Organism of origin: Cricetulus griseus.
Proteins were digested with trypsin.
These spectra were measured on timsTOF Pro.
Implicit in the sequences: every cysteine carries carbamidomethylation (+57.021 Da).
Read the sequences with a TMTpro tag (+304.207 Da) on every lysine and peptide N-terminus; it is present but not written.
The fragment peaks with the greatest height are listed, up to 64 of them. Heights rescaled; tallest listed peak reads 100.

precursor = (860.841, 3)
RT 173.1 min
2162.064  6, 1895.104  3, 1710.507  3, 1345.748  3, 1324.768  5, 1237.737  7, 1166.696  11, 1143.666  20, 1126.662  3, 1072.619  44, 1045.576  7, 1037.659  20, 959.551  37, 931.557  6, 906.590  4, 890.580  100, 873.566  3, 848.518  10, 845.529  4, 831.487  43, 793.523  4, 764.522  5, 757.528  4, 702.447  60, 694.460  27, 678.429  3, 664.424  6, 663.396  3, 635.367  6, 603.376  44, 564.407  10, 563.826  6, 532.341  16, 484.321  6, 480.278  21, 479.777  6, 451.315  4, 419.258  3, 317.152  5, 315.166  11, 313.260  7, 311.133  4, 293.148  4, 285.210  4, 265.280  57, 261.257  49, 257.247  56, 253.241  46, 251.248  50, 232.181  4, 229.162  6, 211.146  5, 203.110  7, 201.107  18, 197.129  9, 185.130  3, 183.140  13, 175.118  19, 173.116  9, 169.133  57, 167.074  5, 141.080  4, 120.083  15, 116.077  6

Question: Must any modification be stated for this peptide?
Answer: No.

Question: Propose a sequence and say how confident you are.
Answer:
- NLAVEQLALSAEFPVPLPVLR (99%)

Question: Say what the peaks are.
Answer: [(120.083, "imm(F)"), (169.133, "internal PV-CO"), (175.118, "y1"), (185.130, "internal LA"), (197.129, "internal PV"), (211.146, "internal PL"), (419.258, "b1"), (484.321, "y4"), (532.341, "b2"), (603.376, "b3"), (694.460, "y6"), (702.447, "b4"), (793.523, "y7"), (831.487, "b5"), (873.566, "y8-NH3"), (890.580, "y8"), (931.557, "a6"), (959.551, "b6"), (1037.659, "y9"), (1072.619, "b7"), (1126.662, "b8-NH3"), (1143.666, "b8"), (1166.696, "y10"), (1237.737, "y11"), (1324.768, "y12")]

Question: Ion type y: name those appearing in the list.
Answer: y1, y4, y6, y7, y8, y9, y10, y11 and y12.

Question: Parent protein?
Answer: Large ribosomal subunit protein mL44 (Mrpl44, A0A9J7FBV4), residues 172 to 192 (not unique: other genes encoding it, 2).